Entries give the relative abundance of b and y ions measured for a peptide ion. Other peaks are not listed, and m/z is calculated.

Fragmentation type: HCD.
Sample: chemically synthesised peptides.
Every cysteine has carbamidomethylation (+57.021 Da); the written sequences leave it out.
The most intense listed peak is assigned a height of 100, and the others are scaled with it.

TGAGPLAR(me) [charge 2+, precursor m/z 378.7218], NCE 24
peak_mz=159.076; intensity=67; ion=b2
peak_mz=189.135; intensity=5; ion=y1
peak_mz=230.114; intensity=22; ion=b3
peak_mz=235.658; intensity=36; ion=y4++
peak_mz=260.172; intensity=7; ion=y2
peak_mz=264.169; intensity=19; ion=y5++
peak_mz=287.135; intensity=9; ion=b4
peak_mz=299.687; intensity=6; ion=y6++
peak_mz=328.198; intensity=3; ion=y7++
peak_mz=373.256; intensity=7; ion=y3
peak_mz=470.309; intensity=55; ion=y4
peak_mz=527.330; intensity=100; ion=y5
peak_mz=598.367; intensity=63; ion=y6
peak_mz=655.389; intensity=39; ion=y7

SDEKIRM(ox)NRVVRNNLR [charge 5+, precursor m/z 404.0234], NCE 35
peak_mz=175.119; intensity=100; ion=y1
peak_mz=203.066; intensity=64; ion=b2
peak_mz=288.203; intensity=33; ion=y2
peak_mz=336.699; intensity=6; ion=y5++
peak_mz=342.881; intensity=11; ion=y8+++
peak_mz=380.895; intensity=61; ion=y9+++
peak_mz=386.233; intensity=56; ion=y6++
peak_mz=402.246; intensity=39; ion=y3
peak_mz=429.907; intensity=8; ion=y10+++
peak_mz=435.767; intensity=94; ion=y7++
peak_mz=516.289; intensity=47; ion=y4
peak_mz=562.334; intensity=19; ion=y13+++

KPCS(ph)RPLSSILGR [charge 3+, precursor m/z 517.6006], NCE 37
peak_mz=175.119; intensity=45; ion=y1
peak_mz=226.155; intensity=25; ion=b2
peak_mz=232.140; intensity=15; ion=y2
peak_mz=345.224; intensity=30; ion=y3
peak_mz=355.146; intensity=3; ion=b5++
peak_mz=421.758; intensity=9; ion=y8++
peak_mz=458.309; intensity=15; ion=y4
peak_mz=499.809; intensity=21; ion=y9++
peak_mz=545.341; intensity=34; ion=y5
peak_mz=583.308; intensity=5; ion=y10++
peak_mz=632.373; intensity=64; ion=y6
peak_mz=711.850; intensity=31; ion=y12++
peak_mz=745.457; intensity=13; ion=y7
peak_mz=842.509; intensity=100; ion=y8

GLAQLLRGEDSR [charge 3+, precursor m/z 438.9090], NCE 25
peak_mz=171.113; intensity=15; ion=b2
peak_mz=242.150; intensity=3; ion=b3
peak_mz=262.151; intensity=25; ion=y2
peak_mz=360.175; intensity=3; ion=y6++
peak_mz=416.717; intensity=8; ion=y7++
peak_mz=473.259; intensity=18; ion=y8++
peak_mz=537.289; intensity=24; ion=y9++
peak_mz=563.242; intensity=2; ion=y5
peak_mz=572.807; intensity=100; ion=y10++

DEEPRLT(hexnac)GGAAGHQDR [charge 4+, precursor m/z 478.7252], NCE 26
peak_mz=175.119; intensity=28; ion=y1
peak_mz=245.077; intensity=100; ion=b2
peak_mz=278.135; intensity=44; ion=y4++
peak_mz=290.146; intensity=5; ion=y2
peak_mz=306.646; intensity=43; ion=y5++
peak_mz=342.165; intensity=54; ion=y6++
peak_mz=374.119; intensity=24; ion=b3
peak_mz=377.683; intensity=15; ion=y7++
peak_mz=406.194; intensity=17; ion=y8++
peak_mz=418.204; intensity=38; ion=y3
peak_mz=434.705; intensity=24; ion=y9++
peak_mz=513.594; intensity=30; ion=y13+++
peak_mz=555.263; intensity=50; ion=y4
peak_mz=556.608; intensity=5; ion=y14+++
peak_mz=612.285; intensity=78; ion=y5
peak_mz=683.322; intensity=35; ion=y6
peak_mz=754.359; intensity=13; ion=y7
peak_mz=868.402; intensity=9; ion=y9
peak_mz=869.387; intensity=3; ion=b15++

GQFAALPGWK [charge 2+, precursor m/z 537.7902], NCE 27
peak_mz=147.113; intensity=3; ion=y1
peak_mz=186.087; intensity=93; ion=b2
peak_mz=333.156; intensity=23; ion=b3
peak_mz=333.192; intensity=2; ion=y2
peak_mz=390.214; intensity=3; ion=y3
peak_mz=404.193; intensity=6; ion=b4
peak_mz=445.250; intensity=9; ion=y8++
peak_mz=475.230; intensity=4; ion=b5
peak_mz=487.266; intensity=70; ion=y4
peak_mz=588.314; intensity=3; ion=b6
peak_mz=600.350; intensity=22; ion=y5
peak_mz=671.388; intensity=51; ion=y6
peak_mz=742.425; intensity=63; ion=y7
peak_mz=889.493; intensity=100; ion=y8

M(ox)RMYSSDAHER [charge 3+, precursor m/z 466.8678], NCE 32
peak_mz=152.576; intensity=2; ion=b2++
peak_mz=175.119; intensity=37; ion=y1
peak_mz=218.096; intensity=7; ion=b3++
peak_mz=221.114; intensity=98; ion=y3++
peak_mz=256.632; intensity=100; ion=y4++
peak_mz=304.162; intensity=63; ion=y2
peak_mz=314.146; intensity=19; ion=y5++
peak_mz=343.143; intensity=11; ion=b5++
peak_mz=357.662; intensity=20; ion=y6++
peak_mz=401.178; intensity=7; ion=y7++
peak_mz=435.184; intensity=38; ion=b3
peak_mz=441.220; intensity=87; ion=y3
peak_mz=444.173; intensity=4; ion=b7++
peak_mz=482.710; intensity=5; ion=y8++
peak_mz=512.258; intensity=81; ion=y4
peak_mz=548.230; intensity=7; ion=y9++
peak_mz=598.248; intensity=32; ion=b4
peak_mz=627.284; intensity=56; ion=y5
peak_mz=685.280; intensity=22; ion=b5
peak_mz=714.317; intensity=43; ion=y6
peak_mz=772.312; intensity=6; ion=b6
peak_mz=801.349; intensity=21; ion=y7
peak_mz=887.339; intensity=39; ion=b7
peak_mz=958.376; intensity=10; ion=b8
peak_mz=964.412; intensity=4; ion=y8

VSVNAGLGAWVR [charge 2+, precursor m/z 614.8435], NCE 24
peak_mz=175.119; intensity=8; ion=y1
peak_mz=187.108; intensity=19; ion=b2
peak_mz=274.187; intensity=6; ion=y2
peak_mz=286.176; intensity=3; ion=b3
peak_mz=400.219; intensity=11; ion=b4
peak_mz=415.238; intensity=1; ion=y8++
peak_mz=460.267; intensity=13; ion=y3
peak_mz=471.256; intensity=15; ion=b5
peak_mz=472.259; intensity=10; ion=y9++
peak_mz=521.793; intensity=25; ion=y10++
peak_mz=528.278; intensity=2; ion=b6
peak_mz=531.304; intensity=9; ion=y4
peak_mz=565.309; intensity=7; ion=y11++
peak_mz=588.325; intensity=73; ion=y5
peak_mz=641.362; intensity=5; ion=b7
peak_mz=698.383; intensity=1; ion=b8
peak_mz=701.409; intensity=18; ion=y6
peak_mz=758.431; intensity=100; ion=y7
peak_mz=769.420; intensity=2; ion=b9
peak_mz=829.468; intensity=42; ion=y8
peak_mz=943.511; intensity=69; ion=y9
peak_mz=955.500; intensity=2; ion=b10
peak_mz=1042.579; intensity=15; ion=y10
peak_mz=1054.568; intensity=2; ion=b11
peak_mz=1129.611; intensity=9; ion=y11

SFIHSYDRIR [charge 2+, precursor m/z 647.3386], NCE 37
peak_mz=175.119; intensity=94; ion=y1
peak_mz=235.108; intensity=100; ion=b2
peak_mz=288.203; intensity=34; ion=y2
peak_mz=348.192; intensity=6; ion=b3
peak_mz=444.304; intensity=73; ion=y3
peak_mz=473.746; intensity=83; ion=y7++
peak_mz=485.251; intensity=24; ion=b4
peak_mz=530.288; intensity=38; ion=y8++
peak_mz=559.331; intensity=6; ion=y4
peak_mz=572.283; intensity=10; ion=b5
peak_mz=603.823; intensity=12; ion=y9++
peak_mz=722.394; intensity=12; ion=y5
peak_mz=809.426; intensity=29; ion=y6
peak_mz=850.373; intensity=16; ion=b7
peak_mz=946.485; intensity=26; ion=y7
peak_mz=1006.474; intensity=16; ion=b8
peak_mz=1059.569; intensity=7; ion=y8

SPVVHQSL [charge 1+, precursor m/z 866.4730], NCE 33
peak_mz=185.092; intensity=9; ion=b2
peak_mz=284.160; intensity=48; ion=b3
peak_mz=347.193; intensity=11; ion=y3
peak_mz=383.229; intensity=31; ion=b4
peak_mz=484.251; intensity=100; ion=y4
peak_mz=520.288; intensity=55; ion=b5
peak_mz=583.320; intensity=24; ion=y5
peak_mz=648.346; intensity=45; ion=b6
peak_mz=735.378; intensity=21; ion=b7
peak_mz=779.441; intensity=6; ion=y7

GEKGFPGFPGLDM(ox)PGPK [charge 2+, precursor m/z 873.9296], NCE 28
peak_mz=187.071; intensity=3; ion=b2
peak_mz=244.166; intensity=4; ion=y2
peak_mz=301.187; intensity=1; ion=y3
peak_mz=315.166; intensity=7; ion=b3
peak_mz=372.188; intensity=15; ion=b4
peak_mz=398.240; intensity=13; ion=y4
peak_mz=519.256; intensity=91; ion=b5
peak_mz=545.275; intensity=15; ion=y5
peak_mz=614.805; intensity=8; ion=y12++
peak_mz=616.309; intensity=6; ion=b6
peak_mz=673.330; intensity=3; ion=b7
peak_mz=688.339; intensity=3; ion=y13++
peak_mz=780.898; intensity=18; ion=y15++
peak_mz=820.399; intensity=28; ion=b8
peak_mz=830.408; intensity=3; ion=y8
peak_mz=845.419; intensity=3; ion=y16++
peak_mz=927.460; intensity=52; ion=y9
peak_mz=1074.529; intensity=6; ion=y10
peak_mz=1131.550; intensity=8; ion=y11
peak_mz=1202.584; intensity=6; ion=b12
peak_mz=1228.603; intensity=100; ion=y12
peak_mz=1349.620; intensity=4; ion=b13
peak_mz=1375.672; intensity=4; ion=y13
peak_mz=1432.693; intensity=8; ion=y14